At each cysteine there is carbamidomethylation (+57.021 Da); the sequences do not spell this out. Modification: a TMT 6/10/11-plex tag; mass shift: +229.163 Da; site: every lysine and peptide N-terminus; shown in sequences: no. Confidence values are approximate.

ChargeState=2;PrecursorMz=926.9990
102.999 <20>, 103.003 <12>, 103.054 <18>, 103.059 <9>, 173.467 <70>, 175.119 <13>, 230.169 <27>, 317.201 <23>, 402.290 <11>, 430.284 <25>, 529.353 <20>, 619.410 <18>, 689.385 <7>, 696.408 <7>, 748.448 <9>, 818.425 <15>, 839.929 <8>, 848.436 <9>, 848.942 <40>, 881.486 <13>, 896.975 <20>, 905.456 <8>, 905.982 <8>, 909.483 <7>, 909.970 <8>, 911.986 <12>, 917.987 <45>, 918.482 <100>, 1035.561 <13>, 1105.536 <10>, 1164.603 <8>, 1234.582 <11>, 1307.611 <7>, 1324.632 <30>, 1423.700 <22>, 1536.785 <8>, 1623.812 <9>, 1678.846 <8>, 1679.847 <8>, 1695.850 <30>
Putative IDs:
1. SIVCESAEESKR | 90%
Modified residues: only the fixed ones | Chemical formula: C71[13C]8H135N19[15N]2O27S | Calculated mass: 1851.9766 Da | Bond coverage: 9 of 11 | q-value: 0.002 | From protein: Aspartate aminotransferase (CTHT_0000600, G0RYU4) | Residues: 283-294 | Order not fixed by the main ion series: A7-E8, S10-K11
Annotation: 175.119 is y1 | 619.410 is y3 | 748.448 is y4 | 1035.561 is y7 | 1164.603 is y8 | 1324.632 is y9 | 1423.700 is y10 | 1536.785 is y11 | 317.201 is b1 | 430.284 is b2 | 529.353 is b3 | 689.385 is b4 | 818.425 is b5 | 905.456 is b6 | 1105.536 is b8 | 1234.582 is b9 | 839.929 is b11(2+) | 1307.611 is y9-17 | 402.290 is a2 | 917.987 is precursor-18(2+) | 918.482 is precursor-17(2+) | 230.169 is cleaved tag

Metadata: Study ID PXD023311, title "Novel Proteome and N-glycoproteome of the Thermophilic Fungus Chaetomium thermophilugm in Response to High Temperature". Organism of origin: Thermochaetoides thermophila. Conditions of this sample: strain: CGMCC 3.17990; material: mycelium; medium: CCM medium; time: 3 days growth; temperature: 30, 50 and 55 °C mixed in one TMT set; fraction: 10. Digestion protease: trypsin. The measurements used Q Exactive Plus as the mass spectrometer and HCD for fragmentation.